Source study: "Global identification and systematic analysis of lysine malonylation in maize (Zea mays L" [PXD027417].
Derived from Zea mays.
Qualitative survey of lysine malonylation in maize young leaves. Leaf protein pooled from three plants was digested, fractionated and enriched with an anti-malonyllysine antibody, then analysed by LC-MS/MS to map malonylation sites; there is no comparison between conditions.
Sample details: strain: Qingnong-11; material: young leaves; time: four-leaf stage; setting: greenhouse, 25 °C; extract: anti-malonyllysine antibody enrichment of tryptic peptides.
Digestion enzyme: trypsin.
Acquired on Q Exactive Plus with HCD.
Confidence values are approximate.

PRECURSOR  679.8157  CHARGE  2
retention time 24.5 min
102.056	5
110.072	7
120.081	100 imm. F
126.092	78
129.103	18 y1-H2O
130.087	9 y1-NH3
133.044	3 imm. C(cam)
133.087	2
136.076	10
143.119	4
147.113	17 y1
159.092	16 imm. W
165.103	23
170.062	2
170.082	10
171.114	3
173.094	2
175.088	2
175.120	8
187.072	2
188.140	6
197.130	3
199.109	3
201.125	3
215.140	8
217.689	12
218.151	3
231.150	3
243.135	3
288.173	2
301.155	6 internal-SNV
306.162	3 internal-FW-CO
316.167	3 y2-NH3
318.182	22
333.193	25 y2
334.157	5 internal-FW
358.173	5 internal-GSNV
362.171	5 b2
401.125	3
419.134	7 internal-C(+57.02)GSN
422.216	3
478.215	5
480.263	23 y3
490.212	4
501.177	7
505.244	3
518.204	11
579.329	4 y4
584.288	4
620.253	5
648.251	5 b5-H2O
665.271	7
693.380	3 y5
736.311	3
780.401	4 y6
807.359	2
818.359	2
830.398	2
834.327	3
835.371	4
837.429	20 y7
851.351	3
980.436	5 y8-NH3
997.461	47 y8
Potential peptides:
  FK(+86.00)C(+57.02)GSNVFWK	firm, 99%
Modified residues: malonylation on K2 and carbamidomethylation on C3; Calculated mass: 1357.6125 Da; Explained intensity: 52%; Precursor neutral mass: 1357.617 Da; Order not fixed by the main ion series: F1-K2